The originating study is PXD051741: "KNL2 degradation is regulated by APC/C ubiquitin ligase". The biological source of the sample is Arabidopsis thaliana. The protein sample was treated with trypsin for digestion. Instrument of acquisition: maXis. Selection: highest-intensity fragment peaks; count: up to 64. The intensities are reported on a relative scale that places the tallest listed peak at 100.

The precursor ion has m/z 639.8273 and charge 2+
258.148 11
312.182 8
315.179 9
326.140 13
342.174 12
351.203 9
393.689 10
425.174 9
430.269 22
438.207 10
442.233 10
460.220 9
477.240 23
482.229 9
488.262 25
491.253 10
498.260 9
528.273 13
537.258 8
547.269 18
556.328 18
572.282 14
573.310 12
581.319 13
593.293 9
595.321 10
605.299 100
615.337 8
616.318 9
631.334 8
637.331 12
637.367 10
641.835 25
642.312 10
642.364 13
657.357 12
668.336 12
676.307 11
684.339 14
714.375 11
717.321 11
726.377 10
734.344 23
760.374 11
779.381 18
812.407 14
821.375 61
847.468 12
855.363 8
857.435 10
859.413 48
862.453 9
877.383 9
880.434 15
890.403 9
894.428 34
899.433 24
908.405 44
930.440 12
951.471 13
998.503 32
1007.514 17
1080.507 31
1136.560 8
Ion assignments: 351.20 is y3, 488.26 is y4, 616.32 is y5, 779.38 is y6, 880.43 is y7, 951.47 is y8, 1080.51 is y9
Potential peptides:
1. VVEATYQHFGK (probable, 90%)
Molecular formula: C59H87N15O17 | Calculated monoisotopic mass: 1277.6404 Da | Error: -0.3 ppm | Matched intensity: 11% | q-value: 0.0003 | From protein: 2,4-dienoyl-CoA reductase [(3E)-enoyl-CoA-producing] (AXX17_At3g12850, A0A178V7H2) | Protein positions: 79-89 | Order not fixed by the main ion series: F9-K11